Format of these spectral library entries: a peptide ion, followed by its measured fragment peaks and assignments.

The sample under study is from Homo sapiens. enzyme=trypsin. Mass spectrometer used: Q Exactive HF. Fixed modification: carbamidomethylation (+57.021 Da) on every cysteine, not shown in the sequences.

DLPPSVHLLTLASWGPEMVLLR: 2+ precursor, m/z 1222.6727
m=173.817 h=96
m=175.120 h=271 <y1>
m=199.181 h=233 <int LL-CO>
m=201.124 h=349 <a2>
m=213.556 h=110
m=213.983 h=118
m=226.120 h=126
m=227.176 h=143 <int LL>
m=227.544 h=96
m=250.121 h=107
m=251.152 h=235 <int HL>
m=258.719 h=99
m=270.706 h=115
m=282.146 h=351 <int PPS>
m=298.213 h=107
m=316.183 h=96
m=341.149 h=120
m=353.220 h=161
m=363.204 h=332
m=371.540 h=93
m=381.215 h=235 <int PPSV>
m=401.379 h=113
m=490.277 h=222
m=518.273 h=291 <int PPSVH>
m=591.313 h=117 <b6-H2O>
m=603.364 h=235
m=631.354 h=220 <int PPSVHL>
m=744.441 h=265
m=746.382 h=284 <b7>
m=787.431 h=200
m=831.468 h=105 <a8>
m=847.491 h=106
m=856.317 h=107
m=857.489 h=173 <y7>
m=859.465 h=203 <b8>
m=914.516 h=562 <y8>
m=958.576 h=126
m=1013.609 h=120
m=1046.132 h=123
m=1099.616 h=108 <y20-H2O++>
m=1100.103 h=131 <y20-NH3++>
m=1100.595 h=360 <y9>
m=1108.619 h=872 <y20++>
m=1187.625 h=529 <y10>
m=1237.675 h=96
m=1258.664 h=719 <y11>
m=1319.755 h=100
m=1371.742 h=434 <y12>
m=1472.795 h=851 <y13>
m=1585.878 h=1000 <y14>
m=1587.861 h=307 <b15>
m=1698.968 h=571 <y15>
m=1836.023 h=508 <y16>
m=1912.535 h=149
m=1912.858 h=131
m=2119.162 h=370 <y19>
m=2406.513 h=120
Match confidence: almost certain, 99%

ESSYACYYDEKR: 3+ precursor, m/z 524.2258
m=110.072 h=146
m=115.088 h=69
m=116.071 h=38
m=119.050 h=100
m=120.082 h=186
m=126.056 h=119
m=129.067 h=45
m=129.103 h=289
m=130.087 h=115
m=131.119 h=74
m=133.044 h=47 <immonium C(cam)>
m=136.077 h=1000 <immonium Y>
m=141.103 h=43
m=147.114 h=65
m=158.094 h=66 <y1-NH3>
m=160.076 h=37
m=169.098 h=42
m=171.078 h=118
m=173.129 h=44
m=175.120 h=391 <y1>
m=181.063 h=54
m=183.114 h=48
m=188.072 h=36
m=189.088 h=39 <a2>
m=195.077 h=54
m=199.072 h=41 <b2-H2O>
m=199.181 h=39
m=201.125 h=268
m=205.098 h=39
m=207.114 h=69
m=207.125 h=36
m=212.104 h=40
m=215.050 h=72
m=223.109 h=306
m=225.124 h=37
m=232.077 h=65
m=235.120 h=46
m=242.152 h=55
m=262.153 h=126
m=296.108 h=147
m=303.216 h=154 <y2>
m=312.167 h=59
m=329.194 h=45
m=345.226 h=44
m=380.195 h=70
m=385.152 h=41
m=432.258 h=114 <y3>
m=458.223 h=43
m=473.284 h=44
m=487.265 h=105
m=517.226 h=52 <y7++>
m=547.285 h=141 <y4>
m=552.745 h=43 <y8++>
m=586.334 h=147
m=676.346 h=40
m=699.419 h=129
m=710.352 h=217 <y5>
m=725.370 h=37
m=759.381 h=64
m=805.391 h=146
m=812.403 h=46
m=873.415 h=226 <y6>
m=1033.446 h=60 <y7>
m=1104.475 h=45 <y8>
Match confidence: almost certain, 99%

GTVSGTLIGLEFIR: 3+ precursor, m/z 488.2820
m=110.072 h=48
m=113.072 h=167
m=116.071 h=40
m=120.081 h=312 <immonium F>
m=129.103 h=79
m=130.087 h=48
m=131.082 h=137 <a2>
m=136.076 h=149
m=140.144 h=42
m=141.066 h=93 <b2-H2O>
m=143.118 h=396 <int IG-CO>
m=147.113 h=42
m=156.113 h=66
m=158.093 h=106 <y1-NH3>
m=159.077 h=116 <b2>
m=159.092 h=44
m=169.134 h=42
m=171.113 h=161 <int IG>
m=173.129 h=72
m=175.119 h=546 <y1>
m=187.108 h=58 <int VS>
m=187.145 h=89 <int TL-CO>
m=197.129 h=58 <int TL-H2O>
m=199.181 h=82
m=200.103 h=91
m=213.176 h=45
m=213.188 h=43
m=215.139 h=94 <int TL>
m=226.155 h=43
m=228.098 h=222 <int SGT-H2O>
m=231.113 h=56
m=233.165 h=122
m=240.135 h=109 <b3-H2O>
m=243.134 h=48 <int LE>
m=246.109 h=136 <int SGT>
m=249.124 h=69
m=254.150 h=120 <int GTL-H2O>
m=271.177 h=145 <y2-NH3>
m=272.161 h=48 <int GTL>
m=288.203 h=107 <y2>
m=300.155 h=115 <int GLE>
m=309.155 h=42
m=313.187 h=87
m=327.167 h=88 <b4-H2O>
m=341.181 h=124
m=345.179 h=46 <b4>
m=359.192 h=54 <int SGTL>
m=368.157 h=41
m=386.167 h=55
m=418.244 h=70 <y3-NH3>
m=435.272 h=394 <y3>
m=447.225 h=59 <int GLEF>
m=467.225 h=63
m=481.241 h=55
m=485.234 h=72 <b6-H2O>
m=499.250 h=41
m=546.303 h=78 <y4-H2O>
m=564.315 h=493 <y4>
m=570.324 h=41
m=580.308 h=66
m=598.319 h=81 <b7-H2O>
m=677.400 h=147 <y5>
m=734.420 h=1000 <y6>
m=847.505 h=231 <y7>
Match confidence: almost certain, 98%